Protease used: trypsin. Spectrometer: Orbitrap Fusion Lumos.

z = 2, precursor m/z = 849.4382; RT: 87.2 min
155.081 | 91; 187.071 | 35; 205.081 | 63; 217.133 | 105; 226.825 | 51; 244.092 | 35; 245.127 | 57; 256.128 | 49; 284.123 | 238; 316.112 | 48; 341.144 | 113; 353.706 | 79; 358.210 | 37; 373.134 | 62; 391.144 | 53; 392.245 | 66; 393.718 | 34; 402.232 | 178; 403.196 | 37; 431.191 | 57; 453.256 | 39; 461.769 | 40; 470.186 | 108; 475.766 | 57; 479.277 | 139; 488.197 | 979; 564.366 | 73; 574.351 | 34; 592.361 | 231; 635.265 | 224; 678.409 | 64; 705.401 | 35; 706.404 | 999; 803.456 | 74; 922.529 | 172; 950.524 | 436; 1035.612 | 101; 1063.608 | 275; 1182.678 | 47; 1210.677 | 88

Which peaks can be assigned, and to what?
155.081 internal PG, 187.071 y2-H2O, 205.081 y2, 217.133 internal PF-CO, 244.092 internal GEG, 245.127 internal PF, 284.123 internal PGE, 316.112 y3-H2O, 341.144 internal PGEG, 358.210 internal PFL, 373.134 y4-H2O, 391.144 y4, 392.245 b1, 431.191 internal FPGE, 470.186 y5-H2O, 479.277 b2, 488.197 y5, 564.366 a3, 574.351 b3-H2O, 592.361 b3, 635.265 y6, 678.409 a4, 706.404 b4, 803.456 b5, 922.529 a6, 950.524 b6, 1035.612 a7, 1063.608 b7, 1182.678 a8, 1210.677 b8

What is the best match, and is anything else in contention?
  (tmtpro)-SSINPFLFPGEGE, near certain, 99%

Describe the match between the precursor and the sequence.
Calculation gives m/z 849.4389, hence an error of -0.9 ppm.

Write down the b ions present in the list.
b1, b2, b3, b4, b5, b6, b7 and b8.